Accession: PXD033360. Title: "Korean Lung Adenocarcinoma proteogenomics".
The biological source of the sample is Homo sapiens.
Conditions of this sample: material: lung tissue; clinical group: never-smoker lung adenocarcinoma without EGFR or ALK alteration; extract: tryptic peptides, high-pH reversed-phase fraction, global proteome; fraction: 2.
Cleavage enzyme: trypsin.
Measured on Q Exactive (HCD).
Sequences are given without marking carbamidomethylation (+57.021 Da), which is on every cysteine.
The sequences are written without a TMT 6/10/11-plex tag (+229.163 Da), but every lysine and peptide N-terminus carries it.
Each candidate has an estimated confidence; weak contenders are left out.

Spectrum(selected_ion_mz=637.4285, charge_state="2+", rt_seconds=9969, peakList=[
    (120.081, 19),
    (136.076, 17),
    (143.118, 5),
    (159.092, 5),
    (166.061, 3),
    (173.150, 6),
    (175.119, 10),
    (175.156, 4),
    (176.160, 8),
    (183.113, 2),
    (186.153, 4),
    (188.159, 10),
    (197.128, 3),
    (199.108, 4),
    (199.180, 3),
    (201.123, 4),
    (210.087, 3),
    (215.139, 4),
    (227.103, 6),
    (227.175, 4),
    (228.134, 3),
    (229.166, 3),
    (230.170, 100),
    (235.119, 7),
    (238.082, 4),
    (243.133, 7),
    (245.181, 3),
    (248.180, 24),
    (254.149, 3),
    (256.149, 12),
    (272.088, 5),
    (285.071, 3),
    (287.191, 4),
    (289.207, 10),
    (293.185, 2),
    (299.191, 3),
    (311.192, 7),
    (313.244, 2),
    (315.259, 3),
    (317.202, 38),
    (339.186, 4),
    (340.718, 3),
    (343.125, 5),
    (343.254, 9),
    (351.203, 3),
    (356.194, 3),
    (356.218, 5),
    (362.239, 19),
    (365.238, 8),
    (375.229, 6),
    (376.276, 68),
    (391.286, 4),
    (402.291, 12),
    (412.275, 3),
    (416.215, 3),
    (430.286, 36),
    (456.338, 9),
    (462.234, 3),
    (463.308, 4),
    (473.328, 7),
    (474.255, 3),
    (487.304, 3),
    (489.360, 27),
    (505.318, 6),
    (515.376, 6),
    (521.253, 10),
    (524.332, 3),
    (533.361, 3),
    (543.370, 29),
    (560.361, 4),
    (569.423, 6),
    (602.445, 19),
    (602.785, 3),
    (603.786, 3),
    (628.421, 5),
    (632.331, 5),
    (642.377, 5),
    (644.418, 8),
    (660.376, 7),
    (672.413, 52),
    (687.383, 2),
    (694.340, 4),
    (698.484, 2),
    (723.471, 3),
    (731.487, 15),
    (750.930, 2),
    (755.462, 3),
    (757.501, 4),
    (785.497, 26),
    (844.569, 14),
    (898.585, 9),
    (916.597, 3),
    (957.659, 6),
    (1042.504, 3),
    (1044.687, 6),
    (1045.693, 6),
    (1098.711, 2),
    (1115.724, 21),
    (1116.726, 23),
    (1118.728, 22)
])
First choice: SILELIK (70%); SLLELIK (25%)
These differ only by I and L, which have the same mass.
Measured neutral mass: 1272.842 Da
Fragment annotation under the best match: 376.276 is y1 | 489.360 is y2 | 602.445 is y3 | 731.487 is y4 | 844.569 is y5 | 957.659 is y6 | 317.202 is b1 | 430.286 is b2 | 543.370 is b3 | 672.413 is b4 | 785.497 is b5 | 898.585 is b6 | 412.275 is b2-H2O | 289.207 is a1 | 402.291 is a2 | 515.376 is a3 | 644.418 is a4 | 757.501 is a5 | 628.421 is prec-H2O++ | 356.218 is int ILE | 230.170 is tag ion